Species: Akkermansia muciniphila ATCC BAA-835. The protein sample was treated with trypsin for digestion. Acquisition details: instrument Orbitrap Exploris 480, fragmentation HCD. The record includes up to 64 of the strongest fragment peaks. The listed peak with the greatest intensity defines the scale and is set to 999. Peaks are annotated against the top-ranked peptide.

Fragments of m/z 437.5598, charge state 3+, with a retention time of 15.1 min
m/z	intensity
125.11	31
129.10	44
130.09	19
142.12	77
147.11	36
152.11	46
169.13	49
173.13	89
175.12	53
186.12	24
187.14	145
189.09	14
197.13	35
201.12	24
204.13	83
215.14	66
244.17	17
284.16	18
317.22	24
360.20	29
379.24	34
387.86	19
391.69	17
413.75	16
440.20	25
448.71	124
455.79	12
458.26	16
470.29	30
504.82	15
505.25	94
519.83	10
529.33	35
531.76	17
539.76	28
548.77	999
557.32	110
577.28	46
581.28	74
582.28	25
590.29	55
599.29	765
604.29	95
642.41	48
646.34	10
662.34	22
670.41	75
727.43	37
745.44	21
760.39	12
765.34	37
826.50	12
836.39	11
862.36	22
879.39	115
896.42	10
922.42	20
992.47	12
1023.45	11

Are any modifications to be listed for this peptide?
Negative.

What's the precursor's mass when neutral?
1309.658 Da. Working: subtract the proton mass 1.00728 from the m/z, then multiply by 3.

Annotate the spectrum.
y1: 175.12
y3: 360.20
y6^2+: 391.69
y7: 896.42
y7^2+: 448.71
y8^2+: 505.25
y9^2+: 548.77
y10^2+: 599.29
b2: 215.14
y5-NH3: 662.34
y6-NH3: 765.34
y7-NH3: 879.39
y7-NH3^2+: 440.20
y8-NH3: 992.47
y9-H2O^2+: 539.76
y10-H2O^2+: 590.29
b2-H2O: 197.13
b3-H2O: 284.16
a2: 187.14
int SI-CO: 173.13
int TS: 189.09
int SI: 201.12

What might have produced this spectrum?
* LTSINCYRGQR: high

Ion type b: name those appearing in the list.
b2.

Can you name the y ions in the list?
y1, y3, y6, y7, y8, y9 and y10.